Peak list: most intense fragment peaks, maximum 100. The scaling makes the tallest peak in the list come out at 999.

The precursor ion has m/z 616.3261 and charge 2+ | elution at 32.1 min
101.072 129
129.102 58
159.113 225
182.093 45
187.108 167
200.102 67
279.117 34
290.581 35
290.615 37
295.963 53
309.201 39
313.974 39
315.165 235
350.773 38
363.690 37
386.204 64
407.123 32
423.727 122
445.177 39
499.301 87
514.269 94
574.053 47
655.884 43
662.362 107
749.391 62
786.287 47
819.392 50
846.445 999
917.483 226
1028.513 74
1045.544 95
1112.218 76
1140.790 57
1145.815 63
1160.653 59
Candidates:
1. SVQAPSYGARPV: firm
Mods: none; Chemical formula: C54H86N16O17; Calculated monoisotopic mass: 1230.6357 Da; Order taken from the database: S1-V2, G8-V12
Identified fragments: 101.07 (Q immonium); 159.11 (a2); 187.11 (b2); 200.10 (QA internal); 315.17 (b3); 386.20 (b4); 423.73 (y8++); 499.30 (y5); 514.27 (y10-H2O++); 662.36 (y6); 749.39 (y7); 846.45 (y8); 917.48 (y9); 1028.51 (y10-NH3); 1045.54 (y10)

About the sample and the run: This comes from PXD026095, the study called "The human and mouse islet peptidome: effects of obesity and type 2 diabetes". Species in the dataset: Homo sapiens and Mus musculus. Digestion: none; peptides measured without protease treatment. Instrument: Q Exactive.